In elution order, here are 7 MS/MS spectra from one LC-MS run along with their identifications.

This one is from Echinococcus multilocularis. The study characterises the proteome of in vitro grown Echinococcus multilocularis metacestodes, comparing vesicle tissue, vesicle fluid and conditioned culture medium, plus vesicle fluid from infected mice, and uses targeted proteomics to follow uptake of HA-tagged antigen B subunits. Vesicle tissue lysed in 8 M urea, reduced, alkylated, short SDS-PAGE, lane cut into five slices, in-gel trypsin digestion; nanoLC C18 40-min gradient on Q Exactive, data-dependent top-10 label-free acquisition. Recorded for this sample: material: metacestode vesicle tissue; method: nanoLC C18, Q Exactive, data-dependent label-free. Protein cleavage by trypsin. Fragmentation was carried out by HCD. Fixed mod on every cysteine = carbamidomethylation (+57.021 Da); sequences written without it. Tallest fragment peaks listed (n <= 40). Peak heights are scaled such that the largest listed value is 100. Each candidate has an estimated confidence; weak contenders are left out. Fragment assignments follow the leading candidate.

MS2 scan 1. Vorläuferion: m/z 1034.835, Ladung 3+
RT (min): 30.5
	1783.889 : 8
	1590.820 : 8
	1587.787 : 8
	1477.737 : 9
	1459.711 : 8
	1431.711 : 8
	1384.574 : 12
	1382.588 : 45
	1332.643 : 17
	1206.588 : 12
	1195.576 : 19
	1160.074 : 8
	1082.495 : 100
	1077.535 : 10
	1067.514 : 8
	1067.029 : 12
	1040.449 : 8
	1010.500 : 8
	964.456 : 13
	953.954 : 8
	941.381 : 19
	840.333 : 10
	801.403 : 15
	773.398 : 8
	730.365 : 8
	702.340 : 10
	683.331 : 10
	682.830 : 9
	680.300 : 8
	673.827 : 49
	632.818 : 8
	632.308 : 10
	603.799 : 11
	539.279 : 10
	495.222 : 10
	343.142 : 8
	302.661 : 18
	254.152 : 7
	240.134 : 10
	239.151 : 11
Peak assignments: 1082.50 (y9), 1195.58 (y10), 1332.64 (y11), 1431.71 (y12), 1587.79 (y14), 1783.89 (y16), 1067.03 (y19^2+), 1160.07 (y21^2+), 953.95 (b17^2+), 1010.50 (b18^2+), 239.15 (b2-18), 240.13 (b2-17), 254.15 (internal-PVG)
Best candidate: KQTFYDGEPDHPVGVVHLPASTVYCER at M+1
Estimated confidence: 90%
Monoisotopic mass: 3100.4713 Da
Backbone bonds with an ion: 8 of 26
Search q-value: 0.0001
Neutral mass: 3101.483 Da (M+1 peak)
Order taken from the database: K1-D6, G7-E8, P9-H11, P12-V13, G14-V15, P19-R27

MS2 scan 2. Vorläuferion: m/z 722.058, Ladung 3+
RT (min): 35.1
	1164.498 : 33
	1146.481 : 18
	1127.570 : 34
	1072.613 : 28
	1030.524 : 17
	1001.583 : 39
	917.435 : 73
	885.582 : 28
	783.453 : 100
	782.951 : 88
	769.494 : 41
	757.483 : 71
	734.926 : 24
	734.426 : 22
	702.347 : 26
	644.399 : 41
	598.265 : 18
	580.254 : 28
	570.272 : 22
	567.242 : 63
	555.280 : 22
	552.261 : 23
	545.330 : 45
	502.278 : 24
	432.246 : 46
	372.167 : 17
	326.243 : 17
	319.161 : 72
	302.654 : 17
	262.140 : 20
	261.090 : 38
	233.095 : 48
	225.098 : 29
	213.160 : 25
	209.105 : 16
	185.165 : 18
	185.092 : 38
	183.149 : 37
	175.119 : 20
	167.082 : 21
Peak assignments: 262.14 (y2), 319.16 (y3), 432.25 (y4), 545.33 (y5), 644.40 (y6), 757.48 (y7), 885.58 (y8), 734.43 (y14^2+), 782.95 (y15^2+), 261.09 (b2), 598.27 (b5), 1164.50 (b11), 580.25 (b5-18), 1146.48 (b11-18), 233.10 (a2), 570.27 (a5), 185.17 (internal-LV-28), 213.16 (internal-LV), 225.10 (internal-SH), 326.24 (internal-LVL), 567.24 (internal-PPAGED), 734.93 (y14^2+ isotope), 783.45 (y15^2+ isotope)
Best candidate: EMLSHPPAGEDIKLVLIGDK at M+2
Estimated confidence: 99%
Monoisotopic mass: 2161.1453 Da
Backbone bonds with an ion: 11 of 19
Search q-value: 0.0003
Neutral mass: 2163.152 Da (M+2 peak)
Order taken from the database: E1-M2, L3-H5, P7-D11, D19-K20

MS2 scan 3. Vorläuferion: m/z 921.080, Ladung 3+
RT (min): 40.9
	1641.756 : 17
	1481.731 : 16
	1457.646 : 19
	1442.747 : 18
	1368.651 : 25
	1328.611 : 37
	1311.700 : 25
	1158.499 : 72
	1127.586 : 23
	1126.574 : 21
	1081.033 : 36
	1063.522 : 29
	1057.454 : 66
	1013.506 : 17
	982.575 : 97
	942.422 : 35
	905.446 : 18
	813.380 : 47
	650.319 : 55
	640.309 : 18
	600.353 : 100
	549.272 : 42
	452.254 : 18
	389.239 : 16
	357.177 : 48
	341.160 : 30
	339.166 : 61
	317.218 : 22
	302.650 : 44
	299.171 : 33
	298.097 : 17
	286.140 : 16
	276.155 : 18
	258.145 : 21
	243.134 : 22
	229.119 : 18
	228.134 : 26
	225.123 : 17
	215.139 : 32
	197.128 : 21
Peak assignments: 276.16 (y2), 389.24 (y3), 549.27 (y4), 650.32 (y5), 813.38 (y6), 942.42 (y7), 1057.45 (y8), 1158.50 (y9), 1328.61 (y11), 1457.65 (y12), 243.13 (b2), 357.18 (b3), 258.15 (y2-18), 225.12 (b2-18), 339.17 (b3-18), 452.25 (b4-18), 215.14 (a2), 228.13 (internal-LN), 229.12 (internal-EV), 286.14 (internal-VEG)
Best candidate: ELNLEGCSATEVEGLTDEYTCLEK at M+1
Estimated confidence: 99%
Monoisotopic mass: 2759.2154 Da
Backbone bonds with an ion: 12 of 23
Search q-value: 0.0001
Neutral mass: 2760.218 Da (M+1 peak)
Order taken from the database: E1-L2, L4-V12, G14-L15, E23-K24

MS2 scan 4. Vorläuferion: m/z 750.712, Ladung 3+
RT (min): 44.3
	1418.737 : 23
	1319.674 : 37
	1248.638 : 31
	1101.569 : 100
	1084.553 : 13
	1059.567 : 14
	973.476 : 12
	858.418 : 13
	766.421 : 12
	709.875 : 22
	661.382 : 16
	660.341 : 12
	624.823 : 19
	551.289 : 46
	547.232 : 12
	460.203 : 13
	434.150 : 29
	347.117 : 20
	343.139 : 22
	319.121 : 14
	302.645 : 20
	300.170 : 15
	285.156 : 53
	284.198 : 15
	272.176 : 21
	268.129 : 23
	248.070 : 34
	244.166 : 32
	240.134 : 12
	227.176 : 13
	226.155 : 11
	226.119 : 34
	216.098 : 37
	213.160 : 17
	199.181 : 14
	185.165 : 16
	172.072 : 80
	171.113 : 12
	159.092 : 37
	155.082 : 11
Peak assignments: 244.17 (y2), 661.38 (y5), 1101.57 (y9), 551.29 (y9^2+), 1248.64 (y10), 624.82 (y10^2+), 1319.67 (y11), 660.34 (y11^2+), 1418.74 (y12), 709.88 (y12^2+), 766.42 (y13^2+), 172.07 (b2), 285.16 (b3), 226.16 (y2-18), 268.13 (b3-17), 171.11 (internal-GL), 185.17 (internal-IV-28), 213.16 (internal-IV), 248.07 (internal-SC), 272.18 (internal-WI-28), 284.20 (internal-IVA), 300.17 (internal-WI), 319.12 (internal-CW-28), 347.12 (internal-CW), 434.15 (internal-SCW), 460.20 (internal-CWI), 547.23 (internal-LSCW), 159.09 (imm W)
Best candidate: NGLSCWIVAFPEVDRFNPK at M+1
Estimated confidence: 99%
Monoisotopic mass: 2248.1099 Da
Backbone bonds with an ion: 9 of 18
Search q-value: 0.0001
Neutral mass: 2249.114 Da (M+1 peak)
Order taken from the database: N1-G2, S4-W6, P11-D14, R15-N17, P18-K19

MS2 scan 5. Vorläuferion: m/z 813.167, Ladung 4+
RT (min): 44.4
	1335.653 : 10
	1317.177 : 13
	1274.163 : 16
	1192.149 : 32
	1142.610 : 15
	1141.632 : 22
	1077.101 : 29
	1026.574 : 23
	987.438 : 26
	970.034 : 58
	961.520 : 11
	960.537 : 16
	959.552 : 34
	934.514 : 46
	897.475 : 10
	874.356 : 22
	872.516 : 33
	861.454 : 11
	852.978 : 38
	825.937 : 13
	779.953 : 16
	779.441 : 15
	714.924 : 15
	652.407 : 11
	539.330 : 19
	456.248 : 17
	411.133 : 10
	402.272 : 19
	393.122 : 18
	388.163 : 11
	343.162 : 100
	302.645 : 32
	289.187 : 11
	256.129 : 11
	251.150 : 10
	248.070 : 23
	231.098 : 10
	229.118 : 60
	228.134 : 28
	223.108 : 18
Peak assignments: 289.19 (y3), 402.27 (y4), 539.33 (y5), 652.41 (y6), 714.92 (y13^2+), 779.44 (y14^2+), 852.98 (y15^2+), 934.51 (y16^2+), 970.03 (y17^2+), 1026.57 (y18^2+), 1077.10 (y19^2+), 1141.63 (y20^2+), 1192.15 (y21^2+), 1317.18 (y23^2+), 229.12 (b2), 343.16 (b3), 456.25 (b4), 961.52 (y17-17^2+), 228.13 (internal-IN), 231.10 (internal-TE), 248.07 (internal-CS), 251.15 (internal-IH), 388.16 (internal-NLC), 393.12 (internal-CSY-18), 411.13 (internal-CSY)
Best candidate: DINLCSYTETLAYFESVRPTHVIHLAAK at M+1
Estimated confidence: 99%
Monoisotopic mass: 3247.6336 Da
Backbone bonds with an ion: 17 of 27
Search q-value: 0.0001
Neutral mass: 3248.639 Da (M+1 peak)
Order taken from the database: D1-I2, S6-Y7, S16-V22, A26-K28

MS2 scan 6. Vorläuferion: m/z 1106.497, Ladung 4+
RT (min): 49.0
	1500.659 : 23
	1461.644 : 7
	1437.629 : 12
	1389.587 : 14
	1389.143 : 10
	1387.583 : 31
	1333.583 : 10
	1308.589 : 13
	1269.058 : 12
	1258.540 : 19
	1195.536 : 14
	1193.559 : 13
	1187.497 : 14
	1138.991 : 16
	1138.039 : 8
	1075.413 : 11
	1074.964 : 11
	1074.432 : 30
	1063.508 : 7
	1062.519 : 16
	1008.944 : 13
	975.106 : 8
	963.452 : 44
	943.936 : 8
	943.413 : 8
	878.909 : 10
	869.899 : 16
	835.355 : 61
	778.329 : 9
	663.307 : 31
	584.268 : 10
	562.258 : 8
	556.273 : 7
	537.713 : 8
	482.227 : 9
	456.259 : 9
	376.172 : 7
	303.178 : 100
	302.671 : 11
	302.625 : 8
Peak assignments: 303.18 (y2), 562.26 (y5), 663.31 (y6), 778.33 (y7), 835.36 (y8), 963.45 (y9), 482.23 (y9^2+), 1062.52 (y10), 1193.56 (y11), 1308.59 (y12), 1437.63 (y13), 869.90 (y16^2+), 1008.94 (y18^2+), 1138.99 (y20^2+), 1195.54 (y21^2+), 1269.06 (y22^2+), 1333.58 (y23^2+), 1461.64 (y25^2+), 376.17 (b3), 584.27 (b5), 537.71 (b9^2+), 1187.50 (b10), 1258.54 (b11), 1387.58 (b12), 1500.66 (b13), 878.91 (b15^2+), 1138.04 (b19^2+), 556.27 (a5)
Best candidate: MIMAHCNTDLAEIKQEFLEMYDTSLEDMVKGDTSGDQR at M+1
Estimated confidence: 98%
Monoisotopic mass: 4420.9630 Da
Backbone bonds with an ion: 24 of 37
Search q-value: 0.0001
Neutral mass: 4421.959 Da (M+1 peak)
Order taken from the database: M1-M3, A4-H5, C6-D9, K14-Q15, Y21-D22, T23-L25, S34-D36, Q37-R38

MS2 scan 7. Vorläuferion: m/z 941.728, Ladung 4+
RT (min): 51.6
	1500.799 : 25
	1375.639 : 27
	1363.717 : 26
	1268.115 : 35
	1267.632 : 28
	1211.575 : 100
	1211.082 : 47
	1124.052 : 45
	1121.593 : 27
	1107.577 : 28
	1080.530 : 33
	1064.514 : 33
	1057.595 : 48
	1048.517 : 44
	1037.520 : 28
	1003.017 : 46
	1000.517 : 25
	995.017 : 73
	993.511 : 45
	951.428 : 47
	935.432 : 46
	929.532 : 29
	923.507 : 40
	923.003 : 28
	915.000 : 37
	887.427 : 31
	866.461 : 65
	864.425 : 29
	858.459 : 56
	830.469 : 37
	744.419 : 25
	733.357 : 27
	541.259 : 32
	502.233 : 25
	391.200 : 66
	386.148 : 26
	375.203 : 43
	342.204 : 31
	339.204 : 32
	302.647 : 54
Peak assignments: 391.20 (y3), 733.36 (y6), 951.43 (y8), 1064.51 (y9), 858.46 (b15^2+), 915.00 (b16^2+), 995.02 (b17^2+), 1107.58 (b19^2+), 502.23 (y4-17), 887.43 (y8-64), 1000.52 (y9-64), 339.20 (internal-PQI), 342.20 (internal-LDI), 386.15 (internal-CPQ), 541.26 (internal-PQISD)
Best candidate: MPPQKLEHVLQSVLDICPQISDAVLSMVDQPM[Oxidation]K at M+1
Estimated confidence: 90%
Monoisotopic mass: 3761.8864 Da
Backbone bonds with an ion: 8 of 32
Neutral mass: 3762.883 Da (M+1 peak)
Order taken from the database: M1-D15, P18-Q19, I20-V24, S26-M27, V28-Q30, P31-K33